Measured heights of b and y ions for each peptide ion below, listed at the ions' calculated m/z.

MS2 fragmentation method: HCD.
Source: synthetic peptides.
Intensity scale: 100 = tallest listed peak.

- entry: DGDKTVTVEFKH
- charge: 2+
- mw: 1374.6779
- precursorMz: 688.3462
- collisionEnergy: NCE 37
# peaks
156.08   100 y1
173.06   4 b2
284.17   9 y2
288.08   3 b3
416.18   5 b4
431.24   8 y3
517.23   12 b5
544.81   1 y9²⁺
560.28   4 y4
616.29   4 b6
630.83   1 y11²⁺
659.35   4 y5
717.34   3 b7
760.40   6 y6
816.41   2 b8
859.47   5 y7
945.45   2 b9
960.51   6 y8

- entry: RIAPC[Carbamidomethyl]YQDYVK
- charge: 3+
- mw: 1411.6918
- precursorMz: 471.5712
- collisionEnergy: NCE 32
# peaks
147.11   18 y1
219.64   2 b4²⁺
246.18   9 y2
270.19   7 b2
299.66   1 b5²⁺
341.23   100 b3
409.24   11 y3
438.28   6 b4
488.22   2 y7²⁺
524.27   18 y4
536.74   2 y8²⁺
598.31   39 b5
652.33   17 y5
761.38   5 b6
815.39   24 y6
975.42   4 y7
1004.46   4 b8
1072.48   1 y8
1167.53   1 b9

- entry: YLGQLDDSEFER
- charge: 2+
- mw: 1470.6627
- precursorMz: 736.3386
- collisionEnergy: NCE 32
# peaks
175.12   19 y1
277.15   50 b2
304.16   6 y2
334.18   11 b3
449.18   1 y7²⁺
451.23   16 y3
462.23   8 b4
505.72   1 y8²⁺
569.75   1 y9²⁺
575.32   2 b5
580.27   7 y4
598.26   1 y10²⁺
654.81   1 y11²⁺
667.30   46 y5
690.35   1 b6
782.33   35 y6
805.37   1 b7
897.36   61 y7
1010.44   62 y8
1021.45   1 b9
1138.50   8 y9
1195.52   100 y10
1308.61   5 y11

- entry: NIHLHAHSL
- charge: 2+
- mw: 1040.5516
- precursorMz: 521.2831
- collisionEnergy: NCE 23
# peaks
110.07   7 imm H
219.13   22 y2
228.13   15 b2
343.69   2 b6²⁺
356.19   18 y3
365.19   36 b3
407.72   100 y7²⁺
412.22   72 b7²⁺
427.23   11 y4
455.74   61 b8²⁺
464.26   13 y8²⁺
478.28   17 b4
564.29   26 y5
615.34   11 b5
677.37   32 y6
686.37   17 b6
814.43   62 y7
823.43   20 b7

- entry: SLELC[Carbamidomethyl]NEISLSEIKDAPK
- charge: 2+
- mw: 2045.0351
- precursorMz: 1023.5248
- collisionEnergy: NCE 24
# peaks
147.11   8 y1
201.12   21 b2
244.17   64 y2
315.20   42 y3
330.17   44 b3
430.23   16 y4
443.25   13 b4
558.32   28 y5
603.28   10 b5
671.41   15 y6
722.39   6 y13²⁺
800.45   15 y7
802.40   30 y14²⁺
846.37   38 b7
858.95   64 y15²⁺
887.48   42 y8
901.95   6 b16²⁺
923.47   55 y16²⁺
959.45   22 b8
1000.57   23 y9
1046.48   14 b9
1087.60   100 y10
1159.57   6 b10
1200.68   54 y11
1329.73   27 y12
1443.77   30 y13
1488.73   6 b13
1603.80   37 y14
1616.82   6 b14
1716.88   5 y15
1731.85   27 b15
1802.88   39 b16